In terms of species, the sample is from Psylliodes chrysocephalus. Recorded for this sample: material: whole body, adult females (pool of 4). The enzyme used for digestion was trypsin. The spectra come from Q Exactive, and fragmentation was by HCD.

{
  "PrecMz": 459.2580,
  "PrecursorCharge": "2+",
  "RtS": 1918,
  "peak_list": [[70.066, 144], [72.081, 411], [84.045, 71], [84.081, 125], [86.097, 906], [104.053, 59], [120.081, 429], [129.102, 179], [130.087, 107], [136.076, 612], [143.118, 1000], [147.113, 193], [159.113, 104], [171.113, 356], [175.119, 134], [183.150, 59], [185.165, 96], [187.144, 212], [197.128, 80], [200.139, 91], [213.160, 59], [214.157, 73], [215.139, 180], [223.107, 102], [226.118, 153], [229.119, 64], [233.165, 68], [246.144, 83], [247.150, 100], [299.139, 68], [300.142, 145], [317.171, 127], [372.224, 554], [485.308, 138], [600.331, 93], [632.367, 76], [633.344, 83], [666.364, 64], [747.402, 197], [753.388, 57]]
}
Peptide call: AVFDIPQK (0.99)
PTMs: none
Molecular formula: C43H68N10O12
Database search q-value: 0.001
From protein: Titin (PSYICH_LOCUS13790, A0A9P0D7V0)
Order not fixed by the main ion series: A1-V2, P6-Q7
Fragment assignments: 70.066 -> imm(P), 72.081 -> imm(V), 84.045 -> imm(Q-NH3), 84.081 -> imm(K-NH3), 86.097 -> imm(L/I), 120.081 -> imm(F), 129.102 -> y1-H2O, 130.087 -> y1-NH3, 143.118 -> a2, 147.113 -> y1, 171.113 -> b2, 226.118 -> internal PQ, 229.119 -> internal DI, 372.224 -> y3, 485.308 -> y4, 600.331 -> y5, 747.402 -> y6, 753.388 -> b7-H2O